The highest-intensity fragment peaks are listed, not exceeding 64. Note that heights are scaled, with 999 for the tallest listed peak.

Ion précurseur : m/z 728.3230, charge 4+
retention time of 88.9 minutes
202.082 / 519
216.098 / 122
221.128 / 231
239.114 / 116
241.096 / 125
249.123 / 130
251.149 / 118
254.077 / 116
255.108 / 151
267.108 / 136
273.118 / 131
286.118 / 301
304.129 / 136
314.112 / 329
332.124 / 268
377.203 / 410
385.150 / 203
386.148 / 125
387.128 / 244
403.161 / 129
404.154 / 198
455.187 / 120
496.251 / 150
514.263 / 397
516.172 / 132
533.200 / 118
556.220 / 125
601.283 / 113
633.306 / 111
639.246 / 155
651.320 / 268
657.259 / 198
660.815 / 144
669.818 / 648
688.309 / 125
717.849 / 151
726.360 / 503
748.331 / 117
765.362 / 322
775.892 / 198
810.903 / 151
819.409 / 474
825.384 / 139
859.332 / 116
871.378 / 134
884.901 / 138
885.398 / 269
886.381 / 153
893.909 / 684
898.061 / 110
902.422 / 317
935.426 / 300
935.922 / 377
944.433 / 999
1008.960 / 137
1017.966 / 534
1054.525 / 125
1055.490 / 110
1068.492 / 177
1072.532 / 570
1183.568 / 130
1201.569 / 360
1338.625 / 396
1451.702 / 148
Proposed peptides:
  SNW[+15.9949]EAGNTFTC[+45.9877]SVLHEGLHNHHTEK (confidence 0.90)
Mods: oxidation on W3 and methylthio (MMTS) blocking on C11; Elemental formula: C123H180N38O41S2; Explained intensity: 86%; Backbone bonds with an ion: 18 of 24; Observed mass: 2909.263 Da; Residues whose order the peaks leave open: S1-N2, A5-N7, G17-L18, T23-K25
Ions assigned:
202.082 / 519 (b2+)
216.098 / 122 (NT internal)
221.128 / 231 (?)
239.114 / 116 (HT internal)
241.096 / 125 (?)
249.123 / 130 (y4-NH3++)
251.149 / 118 (LH internal)
254.077 / 116 (?)
255.108 / 151 (GNT-H2O internal)
267.108 / 136 (HE internal)
273.118 / 131 (GNT internal)
286.118 / 301 (?)
304.129 / 136 (W[+15.9949]E-CO internal)
314.112 / 329 (W[+15.9949]E-H2O internal)
332.124 / 268 (W[+15.9949]E internal)
377.203 / 410 (y3+)
385.150 / 203 (W[+15.9949]EA-H2O internal)
386.148 / 125 (b3-H2O+)
387.128 / 244 (b3-NH3+)
403.161 / 129 (W[+15.9949]EA internal)
404.154 / 198 (b3+)
455.187 / 120 (?)
496.251 / 150 (y4-H2O+)
514.263 / 397 (y4+)
516.172 / 132 (b4-NH3+)
533.200 / 118 (b4+)
556.220 / 125 (?)
601.283 / 113 (y10++)
633.306 / 111 (y5-H2O+)
639.246 / 155 (?)
651.320 / 268 (y5+)
657.259 / 198 (?)
660.815 / 144 (y11-H2O++)
669.818 / 648 (y11++)
688.309 / 125 (?)
717.849 / 151 (y12-NH3++)
726.360 / 503 (y12++)
748.331 / 117 (y6-NH3+)
765.362 / 322 (y6+)
775.892 / 198 (y13++)
810.903 / 151 (y14-NH3++)
819.409 / 474 (y14++)
825.384 / 139 (?)
859.332 / 116 (?)
871.378 / 134 (?)
884.901 / 138 (y15-H2O++)
885.398 / 269 (y7-NH3+)
886.381 / 153 (?)
893.909 / 684 (y15++)
898.061 / 110 (?)
902.422 / 317 (y7+)
935.426 / 300 (y16-H2O++)
935.922 / 377 (y16-NH3++)
944.433 / 999 (y16++)
1008.960 / 137 (y17-H2O++)
1017.966 / 534 (y17++)
1054.525 / 125 (y9-H2O+)
1055.490 / 110 (y9-NH3+)
1068.492 / 177 (y18++)
1072.532 / 570 (y9+)
1183.568 / 130 (y10-H2O+)
1201.569 / 360 (y10+)
1338.625 / 396 (y11+)
1451.702 / 148 (y12+)

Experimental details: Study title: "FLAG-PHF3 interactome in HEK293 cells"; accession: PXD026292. The analysed material came from Homo sapiens. Conditions of this sample: strain: HEK293T; material: cells (anti-FLAG immunoprecipitate); time: 48 h after transfection; extract: glycine eluate, trypsin digest. Proteins were subjected to digestion with trypsin. Instrument used: Q Exactive. Fragmentation used: HCD.